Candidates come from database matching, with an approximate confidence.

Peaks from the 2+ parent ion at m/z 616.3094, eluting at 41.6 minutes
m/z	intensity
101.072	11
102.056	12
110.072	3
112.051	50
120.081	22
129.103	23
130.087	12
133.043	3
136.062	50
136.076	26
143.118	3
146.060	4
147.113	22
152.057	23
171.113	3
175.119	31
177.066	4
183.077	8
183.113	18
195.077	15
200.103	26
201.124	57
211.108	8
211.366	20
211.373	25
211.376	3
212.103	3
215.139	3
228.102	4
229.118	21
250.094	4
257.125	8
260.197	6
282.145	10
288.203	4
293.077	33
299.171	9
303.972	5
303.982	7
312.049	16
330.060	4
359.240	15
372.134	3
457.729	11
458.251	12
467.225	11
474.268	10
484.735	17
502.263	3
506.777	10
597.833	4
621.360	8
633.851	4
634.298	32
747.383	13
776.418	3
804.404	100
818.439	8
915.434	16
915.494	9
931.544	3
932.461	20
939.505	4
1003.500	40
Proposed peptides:
* EVAQGLC[Carbamidomethyl]DAIR	almost certain, 99%
Error: +1.3 ppm; Explained intensity: 49%; Bond coverage: 9 of 10; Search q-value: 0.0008; Precursor neutral mass: 1230.604 Da; Order not fixed by the main ion series: E1-V2
Explained peaks:
y7 804.404
a2 201.124
y9 1003.500
y5 634.298
y1 175.119
int. AQ 200.103
b2 229.118
y8 932.461
y8-NH3 915.434
y3 359.240
y6 747.383
a1 102.056
y8-H2O²⁺ 457.729
imm(Q) 101.072
b5-H2O 467.225
y4 474.268
b3-H2O 282.145
int. VAQ 299.171
b2-H2O 211.108
int. AQG 257.125
y2 288.203
imm(C(cam)) 133.043
int. VA-CO 143.118
int. VA 171.113

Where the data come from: organism=Mus musculus. Proteolysis: trypsin. Fragmentation type: HCD.